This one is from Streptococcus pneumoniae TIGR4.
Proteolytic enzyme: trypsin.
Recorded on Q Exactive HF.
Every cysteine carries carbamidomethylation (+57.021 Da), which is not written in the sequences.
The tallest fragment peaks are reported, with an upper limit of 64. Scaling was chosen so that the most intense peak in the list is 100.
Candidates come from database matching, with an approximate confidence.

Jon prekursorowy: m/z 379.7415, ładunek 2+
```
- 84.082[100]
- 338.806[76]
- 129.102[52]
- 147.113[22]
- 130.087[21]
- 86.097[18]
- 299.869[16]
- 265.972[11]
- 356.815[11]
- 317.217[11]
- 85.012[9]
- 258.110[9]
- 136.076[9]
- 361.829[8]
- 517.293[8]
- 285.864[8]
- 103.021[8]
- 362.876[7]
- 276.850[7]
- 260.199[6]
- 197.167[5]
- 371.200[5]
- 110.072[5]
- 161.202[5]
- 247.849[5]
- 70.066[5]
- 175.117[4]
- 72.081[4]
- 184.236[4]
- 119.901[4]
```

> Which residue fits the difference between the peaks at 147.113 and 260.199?
A gap of 113.086 fits leucine or isoleucine (L/I), residue mass 113.084.

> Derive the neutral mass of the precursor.
757.468 Da, which is the difference m/z − 1.00728 multiplied by 2.

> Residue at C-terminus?
K, that is, lysine.

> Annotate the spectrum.
147.11 [y1] | 260.20 [y2] | 317.22 [y3] | 517.29 [y5] | 129.10 [y1-H2O] | 130.09 [y1-NH3] | 84.08 [Imm-K-NH3] | 86.10 [Imm-L/I]

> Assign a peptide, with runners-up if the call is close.
KLAEGLK (98%)

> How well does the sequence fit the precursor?
Error -1.8 ppm vs. calculated m/z 379.7422.